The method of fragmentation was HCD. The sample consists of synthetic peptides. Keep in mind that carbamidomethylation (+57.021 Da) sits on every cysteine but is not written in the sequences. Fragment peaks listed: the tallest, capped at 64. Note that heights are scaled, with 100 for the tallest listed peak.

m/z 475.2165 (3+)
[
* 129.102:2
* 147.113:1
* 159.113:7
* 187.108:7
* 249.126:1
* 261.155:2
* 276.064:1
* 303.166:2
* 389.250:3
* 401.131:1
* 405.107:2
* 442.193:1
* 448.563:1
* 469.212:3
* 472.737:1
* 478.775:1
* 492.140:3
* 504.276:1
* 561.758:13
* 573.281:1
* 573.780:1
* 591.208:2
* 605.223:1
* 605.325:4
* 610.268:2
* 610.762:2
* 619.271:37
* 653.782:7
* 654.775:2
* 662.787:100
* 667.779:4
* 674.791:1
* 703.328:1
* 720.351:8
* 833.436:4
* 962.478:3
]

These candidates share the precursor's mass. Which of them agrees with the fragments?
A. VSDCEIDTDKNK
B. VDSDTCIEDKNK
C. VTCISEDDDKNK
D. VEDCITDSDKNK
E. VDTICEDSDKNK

A

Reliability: 99%
Peak identities: 662.787: y11²⁺, 619.271: y10²⁺, 561.758: y9²⁺, 720.351: y6, 653.782: y11-H2O²⁺, 159.113: a2, 187.108: b2, 833.436: y7, 605.325: y5, 389.250: y3, 492.140: int. SDCE, 962.478: y8, 469.212: precursor-H2O³⁺, 591.208: b5, 610.762: y10-NH3²⁺, 303.166: y5²⁺, 129.102: y1-H2O, 261.155: y2, 405.107: int. DCE, 610.268: y10-H2O²⁺, 147.113: y1, 504.276: y4, 276.064: int. DC, 703.328: y6-NH3, 442.193: y11³⁺, 472.737: y8-H2O²⁺